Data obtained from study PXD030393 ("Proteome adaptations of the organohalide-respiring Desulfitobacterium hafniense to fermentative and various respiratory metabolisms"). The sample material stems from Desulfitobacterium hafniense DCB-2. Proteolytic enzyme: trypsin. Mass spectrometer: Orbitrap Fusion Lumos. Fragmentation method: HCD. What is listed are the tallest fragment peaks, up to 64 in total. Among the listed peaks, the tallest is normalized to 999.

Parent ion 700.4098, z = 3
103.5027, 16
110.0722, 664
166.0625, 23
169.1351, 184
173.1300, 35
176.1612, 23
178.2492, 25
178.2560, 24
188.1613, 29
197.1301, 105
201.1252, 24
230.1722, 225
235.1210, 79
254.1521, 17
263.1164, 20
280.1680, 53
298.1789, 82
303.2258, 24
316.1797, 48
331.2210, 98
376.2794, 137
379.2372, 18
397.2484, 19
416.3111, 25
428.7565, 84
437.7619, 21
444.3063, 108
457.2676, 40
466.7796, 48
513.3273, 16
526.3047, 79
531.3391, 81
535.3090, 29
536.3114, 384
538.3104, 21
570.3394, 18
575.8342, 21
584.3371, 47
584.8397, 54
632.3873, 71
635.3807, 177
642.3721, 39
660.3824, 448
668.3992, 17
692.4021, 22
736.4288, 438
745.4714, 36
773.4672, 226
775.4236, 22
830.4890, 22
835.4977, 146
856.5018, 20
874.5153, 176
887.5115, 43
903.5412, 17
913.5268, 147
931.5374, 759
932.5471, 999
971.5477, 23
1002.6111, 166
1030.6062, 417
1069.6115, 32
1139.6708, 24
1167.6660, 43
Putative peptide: (tmt)-TISEITGVHPVTVC(cam)K(tmt) [0.99]
Modifications: a TMT 6/10/11-plex tag on the N-terminus, carbamidomethylation on C14 and a TMT 6/10/11-plex tag on K15
Elemental formula: C87[13C]8H161N21[15N]2O27S
Calculated monoisotopic mass: 2098.1862 Da
Precursor mass error: +10.2 ppm
Bonds covered: 14 of 14
Organism: Desulfitobacterium hafniense
Fragment ions: 110.0722 -> Imm-H; 169.1351 -> internal PV-CO; 173.1300 -> internal IS-CO; 197.1301 -> internal PV; 201.1252 -> internal IS; 230.1722 -> whole tag; 235.1210 -> internal HP; 280.1680 -> internal PVT-H2O; 298.1789 -> internal PVT; 303.2258 -> a1; 331.2210 -> b1; 376.2794 -> y1; 397.2484 -> internal PVTV; 416.3111 -> a2; 444.3063 -> b2; 466.7796 -> y6++; 513.3273 -> b3-H2O; 526.3047 -> y7-H2O++; 531.3391 -> b3; 535.3090 -> y7++; 536.3114 -> y2; 575.8342 -> y8-H2O++; 584.3371 -> b9++; 584.8397 -> y8++; 632.3873 -> a4; 635.3807 -> y3; 642.3721 -> b4-H2O; 660.3824 -> b4; 736.4288 -> y4; 745.4714 -> a5; 773.4672 -> b5; 835.4977 -> y5; 856.5018 -> b6-H2O; 874.5153 -> b6; 903.5412 -> a7; 913.5268 -> b7-H2O; 931.5374 -> b7; 932.5471 -> y6; 1002.6111 -> a8; 1030.6062 -> b8; 1069.6115 -> y7; 1139.6708 -> a9; 1167.6660 -> b9